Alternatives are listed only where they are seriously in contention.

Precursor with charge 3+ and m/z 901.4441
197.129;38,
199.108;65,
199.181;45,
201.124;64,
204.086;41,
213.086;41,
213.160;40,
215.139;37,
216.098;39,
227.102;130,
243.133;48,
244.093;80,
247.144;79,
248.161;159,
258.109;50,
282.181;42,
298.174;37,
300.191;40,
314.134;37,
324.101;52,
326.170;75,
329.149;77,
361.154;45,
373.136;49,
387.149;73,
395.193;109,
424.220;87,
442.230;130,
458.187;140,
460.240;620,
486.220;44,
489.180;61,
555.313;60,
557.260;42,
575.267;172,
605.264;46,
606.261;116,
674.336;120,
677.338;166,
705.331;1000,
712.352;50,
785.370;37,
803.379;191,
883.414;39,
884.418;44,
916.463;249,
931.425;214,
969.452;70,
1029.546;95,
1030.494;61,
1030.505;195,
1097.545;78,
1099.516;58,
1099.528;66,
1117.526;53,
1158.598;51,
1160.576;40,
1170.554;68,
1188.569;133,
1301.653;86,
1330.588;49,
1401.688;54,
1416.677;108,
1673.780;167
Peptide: [Carbamidomethyl]-SPSPRHPDVSMVDPDALAVDQNLGK
Match confidence: 0.20
Close rivals: SPSPRH[Carbamidomethyl]PDVSMVDPDALAVDQNLGK 0.10
The peaks do not settle the modification site.
Measured neutral mass: 2701.310 Da
Labelled peaks, assuming the first: 300.191 y(3)-NH3 | 329.149 b(3) | 674.336 y(6) | 931.425 b(8) | 1030.505 b(9) | 1099.528 b(10)-H2O | 1117.526 b(10) | 1330.588 b(12)-NH3

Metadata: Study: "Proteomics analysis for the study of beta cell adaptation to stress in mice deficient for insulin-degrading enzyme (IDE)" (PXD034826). Sampled organism(s): Mus musculus. Islets (~100 per mouse) lysed in RIPA, ethanol-precipitated, reduced/alkylated (TCEP/CAA), trypsin digested; nanoLC on 50 cm C18 column, 180 min gradient, Q Exactive Plus, top-10 data-dependent HCD, triplicate injections. Sample details: strain: NOD; material: pancreatic islets. The proteins had been digested by trypsin. Fragments with a clear isotope pattern were recalculated as singly charged ions.